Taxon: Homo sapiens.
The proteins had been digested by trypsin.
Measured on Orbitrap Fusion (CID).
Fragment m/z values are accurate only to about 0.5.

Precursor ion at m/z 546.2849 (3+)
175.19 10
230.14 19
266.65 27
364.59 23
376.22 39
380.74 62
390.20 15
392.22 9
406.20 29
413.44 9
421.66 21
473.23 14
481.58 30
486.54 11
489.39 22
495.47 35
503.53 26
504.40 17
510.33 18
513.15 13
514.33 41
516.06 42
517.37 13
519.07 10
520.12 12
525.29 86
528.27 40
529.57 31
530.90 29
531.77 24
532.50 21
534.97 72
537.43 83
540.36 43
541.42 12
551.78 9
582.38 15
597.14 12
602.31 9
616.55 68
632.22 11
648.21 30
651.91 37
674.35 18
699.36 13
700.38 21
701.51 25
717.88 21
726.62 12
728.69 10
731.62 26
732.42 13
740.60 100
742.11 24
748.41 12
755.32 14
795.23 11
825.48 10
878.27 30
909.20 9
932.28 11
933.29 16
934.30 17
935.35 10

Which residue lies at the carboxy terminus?
Arginine, symbol R.

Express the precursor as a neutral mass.
Mass (neutral) 1635.833 Da, computed as (m/z − 1.00728) × 3.

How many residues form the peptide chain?
Number of residues: 11.

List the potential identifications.
[+229.1629]-RNVENFLEAC[+57.0215]R
Confidence: 0.99
Not ruled out: none found

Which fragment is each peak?
175.19 [y1+] | 406.20 [y3+] | 534.97 [y4+] | 648.21 [y5+] | 795.23 [y6+] | 909.20 [y7+] | 364.59 [b4++] | 421.66 [b5++] | 495.47 [b6++] | 551.78 [b7++] | 616.55 [b8++] | 651.91 [b9++] | 540.36 [precursor-H2O+++]

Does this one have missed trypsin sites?
n = 1; after R1.